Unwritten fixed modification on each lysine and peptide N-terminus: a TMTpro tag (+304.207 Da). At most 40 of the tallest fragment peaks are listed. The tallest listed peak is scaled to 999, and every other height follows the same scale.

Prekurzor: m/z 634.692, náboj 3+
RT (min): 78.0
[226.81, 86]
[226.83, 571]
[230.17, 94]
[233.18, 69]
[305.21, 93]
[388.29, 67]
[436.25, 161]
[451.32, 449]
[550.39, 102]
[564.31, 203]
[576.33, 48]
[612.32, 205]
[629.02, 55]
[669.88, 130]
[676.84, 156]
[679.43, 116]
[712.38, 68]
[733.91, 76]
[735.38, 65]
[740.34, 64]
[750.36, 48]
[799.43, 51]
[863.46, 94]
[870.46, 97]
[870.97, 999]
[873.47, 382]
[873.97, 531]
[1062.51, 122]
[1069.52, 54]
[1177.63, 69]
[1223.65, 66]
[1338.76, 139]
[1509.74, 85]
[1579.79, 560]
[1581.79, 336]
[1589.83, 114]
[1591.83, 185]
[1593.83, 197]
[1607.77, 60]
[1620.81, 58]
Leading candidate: MQPQAIIDEVK and a sodium ion in place of a proton (+21.982 Da), position not fixed by the fragments
Estimated confidence: probable, 90%
Source protein: NADH-quinone oxidoreductase subunit F (nuoF, Q6MIR7) | Protein positions: 37-47 | Taxon: Bdellovibrio bacteriovorus | Measured neutral mass: 1901.054 Da
What each peak is:
[226.81, 86] = n/a
[226.83, 571] = n/a
[230.17, 94] = n/a
[233.18, 69] = n/a
[305.21, 93] = whole tag
[388.29, 67] = n/a
[436.25, 161] = b(1)+
[451.32, 449] = y(1)+
[550.39, 102] = y(2)+
[564.31, 203] = b(2)+
[576.33, 48] = n/a
[612.32, 205] = n/a
[629.02, 55] = precursor-NH3+++
[669.88, 130] = y(9)++
[676.84, 156] = n/a
[679.43, 116] = y(3)+
[712.38, 68] = n/a
[733.91, 76] = y(10)++
[735.38, 65] = n/a
[740.34, 64] = n/a
[750.36, 48] = n/a
[799.43, 51] = n/a
[863.46, 94] = n/a
[870.46, 97] = n/a
[870.97, 999] = n/a
[873.47, 382] = n/a
[873.97, 531] = n/a
[1062.51, 122] = n/a
[1069.52, 54] = n/a
[1177.63, 69] = n/a
[1223.65, 66] = b(8)+
[1338.76, 139] = y(9)+
[1509.74, 85] = n/a
[1579.79, 560] = n/a
[1581.79, 336] = n/a
[1589.83, 114] = n/a
[1591.83, 185] = n/a
[1593.83, 197] = n/a
[1607.77, 60] = n/a
[1620.81, 58] = n/a

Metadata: Digestion was done with trypsin. Instrument of acquisition: Orbitrap Fusion Lumos.